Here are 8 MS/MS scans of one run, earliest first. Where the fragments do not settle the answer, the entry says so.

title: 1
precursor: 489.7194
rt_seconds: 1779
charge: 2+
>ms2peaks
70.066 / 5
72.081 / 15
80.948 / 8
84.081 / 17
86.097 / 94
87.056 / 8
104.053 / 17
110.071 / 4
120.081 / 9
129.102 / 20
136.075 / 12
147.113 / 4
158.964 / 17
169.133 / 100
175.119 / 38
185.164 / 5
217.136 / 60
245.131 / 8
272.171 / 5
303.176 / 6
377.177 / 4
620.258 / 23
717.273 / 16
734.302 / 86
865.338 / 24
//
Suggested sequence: LMNENSDR
Estimated probability: 99%
Alternative assignments: none close
Precursor mass error: +0.6 ppm; Share of listed intensity explained: 63%
Peak labels: 86.097 imm. L/I, 734.302 y6, 217.136 a2, 175.119 y1, 865.338 y7, 620.258 y5, 104.053 imm. M, 717.273 y6-17, 245.131 b2, 87.056 imm. N, 377.177 y3

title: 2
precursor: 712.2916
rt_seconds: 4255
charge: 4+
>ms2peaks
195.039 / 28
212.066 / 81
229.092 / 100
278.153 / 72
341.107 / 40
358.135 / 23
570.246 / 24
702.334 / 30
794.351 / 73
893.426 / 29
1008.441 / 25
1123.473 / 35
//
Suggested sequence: NNEGSSNM[Oxidation]NM[Oxidation]NRNDLDDVSHYEMK
Estimated probability: 90%
Alternative assignments: none close
Precursor mass error: +1.2 ppm; Share of listed intensity explained: 85%
Peak labels: 229.092 b2, 212.066 b2-17, 794.351 y6, 278.153 y2, 341.107 b3-17, 1123.473 y9, 893.426 y7, 1008.441 y8, 358.135 b3

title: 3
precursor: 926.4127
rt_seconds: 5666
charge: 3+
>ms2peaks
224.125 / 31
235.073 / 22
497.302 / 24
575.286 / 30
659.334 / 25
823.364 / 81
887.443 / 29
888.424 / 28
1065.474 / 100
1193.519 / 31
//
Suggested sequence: M[Oxidation]SADFGRPSLDYENLNQTM[Oxidation]SQANR
Estimated probability: 60%
Alternative assignments: something else 40%
Peak labels: 1065.474 y9, 823.364 y7, 1193.519 b11, 575.286 y5, 235.073 b2

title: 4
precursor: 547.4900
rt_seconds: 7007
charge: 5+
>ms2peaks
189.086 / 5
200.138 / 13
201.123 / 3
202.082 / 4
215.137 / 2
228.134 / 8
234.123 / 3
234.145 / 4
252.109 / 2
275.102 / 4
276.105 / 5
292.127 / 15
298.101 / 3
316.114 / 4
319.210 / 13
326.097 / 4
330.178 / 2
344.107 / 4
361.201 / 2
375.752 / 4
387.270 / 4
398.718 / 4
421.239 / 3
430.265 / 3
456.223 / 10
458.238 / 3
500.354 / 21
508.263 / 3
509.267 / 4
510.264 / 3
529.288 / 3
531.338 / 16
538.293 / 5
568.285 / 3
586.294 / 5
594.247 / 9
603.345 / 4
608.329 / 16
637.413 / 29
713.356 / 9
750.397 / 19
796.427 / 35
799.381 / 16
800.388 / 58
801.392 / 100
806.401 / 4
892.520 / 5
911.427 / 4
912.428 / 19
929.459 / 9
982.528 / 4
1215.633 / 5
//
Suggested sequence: TSNLNFNHIINHLSFGKPIQSHSK
Estimated probability: 90%
Alternative assignments: none close
Precursor mass error: -0.4 ppm; Share of listed intensity explained: 15%
Peak labels: 796.427 y7, 608.329 y11(2+), 189.086 b2, 1215.633 y11, 586.294 y5, 398.718 y7(2+), 234.145 y2, 568.285 y5-18, 458.238 y4

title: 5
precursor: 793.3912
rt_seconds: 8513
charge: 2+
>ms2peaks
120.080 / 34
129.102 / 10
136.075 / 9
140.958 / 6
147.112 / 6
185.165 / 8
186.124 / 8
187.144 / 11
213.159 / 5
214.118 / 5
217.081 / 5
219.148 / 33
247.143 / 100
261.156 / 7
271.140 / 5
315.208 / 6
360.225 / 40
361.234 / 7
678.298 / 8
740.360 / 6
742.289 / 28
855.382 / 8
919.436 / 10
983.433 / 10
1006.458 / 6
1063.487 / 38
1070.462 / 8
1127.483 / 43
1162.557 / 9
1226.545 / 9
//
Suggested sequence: VFLVGSGAIGC[Methylthio]EM[Oxidation]LK
Estimated probability: 99%
Alternative assignments: none close
Precursor mass error: -2.2 ppm; Share of listed intensity explained: 82%
Peak labels: 247.143 b2, 1127.483 y11, 360.225 b3, 1063.487 y11-64, 120.080 imm. F, 219.148 a2, 742.289 y6, 919.436 y9-64, 983.433 y9, 129.102 y1-18, 1226.545 y12, 1162.557 y12-64, 185.165 int. LV-28, 1070.462 y10, 1006.458 y10-64, 147.112 y1, 213.159 int. LV

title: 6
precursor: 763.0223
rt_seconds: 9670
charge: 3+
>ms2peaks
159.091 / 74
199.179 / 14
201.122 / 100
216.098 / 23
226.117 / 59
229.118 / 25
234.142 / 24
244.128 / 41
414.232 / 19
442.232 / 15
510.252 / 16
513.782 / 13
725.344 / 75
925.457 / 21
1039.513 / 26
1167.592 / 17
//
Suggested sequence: DLFTNELNDWNSLSQFESK
Estimated probability: 90%
Alternative assignments: none close
Precursor mass error: +0.4 ppm; Share of listed intensity explained: 68%
Peak labels: 201.122 a2, 725.344 y6, 159.091 imm. W, 1039.513 y9, 229.118 b2, 234.142 y2, 216.098 int. TN, 925.457 y8, 510.252 y4

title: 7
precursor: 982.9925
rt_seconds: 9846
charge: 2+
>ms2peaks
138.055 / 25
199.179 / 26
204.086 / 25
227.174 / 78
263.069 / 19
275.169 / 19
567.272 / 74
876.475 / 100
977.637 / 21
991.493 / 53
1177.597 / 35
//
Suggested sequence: LLLDM[Oxidation]WWDPVLYEQK
Estimated probability: 90%
Alternative assignments: none close
Precursor mass error: -2.5 ppm; Share of listed intensity explained: 78%
Peak labels: 876.475 y7, 227.174 b2, 567.272 y4, 991.493 y8, 199.179 a2, 263.069 int. DM[Oxidation], 275.169 y2

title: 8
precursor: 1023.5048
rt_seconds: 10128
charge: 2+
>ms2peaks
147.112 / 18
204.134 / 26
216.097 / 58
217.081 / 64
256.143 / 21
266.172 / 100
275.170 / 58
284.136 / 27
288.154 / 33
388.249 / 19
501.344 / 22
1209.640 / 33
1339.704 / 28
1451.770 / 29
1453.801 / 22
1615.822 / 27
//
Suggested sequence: SESQYLEGFDFLELIAGK
Estimated probability: 90%
Alternative assignments: none close
Precursor mass error: -2.1 ppm; Share of listed intensity explained: 52%
Peak labels: 217.081 b2, 216.097 int. SQ, 275.170 y3, 1209.640 y11, 1451.770 y13, 204.134 y2, 388.249 y4, 147.112 y1

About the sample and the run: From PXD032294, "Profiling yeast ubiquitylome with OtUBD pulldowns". Taxon: Saccharomyces cerevisiae. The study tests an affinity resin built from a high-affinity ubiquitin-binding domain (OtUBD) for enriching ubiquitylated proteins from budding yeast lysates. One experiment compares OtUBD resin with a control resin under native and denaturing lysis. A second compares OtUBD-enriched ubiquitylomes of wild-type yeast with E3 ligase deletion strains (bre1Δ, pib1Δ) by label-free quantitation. Sample details: material: whole cell lysate, affinity pulldown eluate; medium: YPD; time: mid-exponential phase. Protein digestion was performed with trypsin. Instrument = Q Exactive.